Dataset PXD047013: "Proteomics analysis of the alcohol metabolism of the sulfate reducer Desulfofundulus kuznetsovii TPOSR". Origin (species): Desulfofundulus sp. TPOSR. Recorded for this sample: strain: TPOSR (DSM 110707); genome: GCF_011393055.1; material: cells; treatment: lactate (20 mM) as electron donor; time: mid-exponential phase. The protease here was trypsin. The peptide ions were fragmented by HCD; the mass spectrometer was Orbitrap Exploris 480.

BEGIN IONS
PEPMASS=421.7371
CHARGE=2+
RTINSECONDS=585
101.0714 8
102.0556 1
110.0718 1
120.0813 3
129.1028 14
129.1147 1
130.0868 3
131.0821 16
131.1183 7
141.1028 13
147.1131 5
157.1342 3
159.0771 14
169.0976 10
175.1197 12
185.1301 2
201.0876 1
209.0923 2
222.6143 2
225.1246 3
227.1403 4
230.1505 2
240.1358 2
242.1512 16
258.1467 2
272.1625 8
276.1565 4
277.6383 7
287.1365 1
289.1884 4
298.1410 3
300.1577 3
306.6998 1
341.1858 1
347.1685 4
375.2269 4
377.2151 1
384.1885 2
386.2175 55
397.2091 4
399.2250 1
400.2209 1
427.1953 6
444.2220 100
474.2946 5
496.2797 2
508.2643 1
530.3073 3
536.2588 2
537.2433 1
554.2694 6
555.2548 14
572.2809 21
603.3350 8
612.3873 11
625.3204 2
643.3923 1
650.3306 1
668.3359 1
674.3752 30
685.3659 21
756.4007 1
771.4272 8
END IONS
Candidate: APAEVVEK (0.99)
Modified residues: none
Elemental formula: C37H63N9O13
Monoisotopic mass: 841.4545 Da
Mass error: +6.1 ppm
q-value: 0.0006
Order not shown by the fragments: none
Annotation: 147.1131: y1 +K; 276.1565: y2 +E; 375.2269: y3 +V; 474.2946: y4 +V; 603.3350: y5 +E; 674.3752: y6 +A; 771.4272: y7 +P; 386.2175: y7++; 169.0976: b2 +AP; 240.1358: b3 +A; 129.1028: y1-H2O; 130.0868: y1-NH3; 258.1467: y2-H2O; 377.2151: y7-H2O++; 141.1028: a2; 298.1410: int(PAE); 300.1577: int(AEV); 397.2091: int(PAEV); 399.2250: int(AEVV); 496.2797: int(PAEVV); 625.3204: int(PAEVVE); 102.0556: E immonium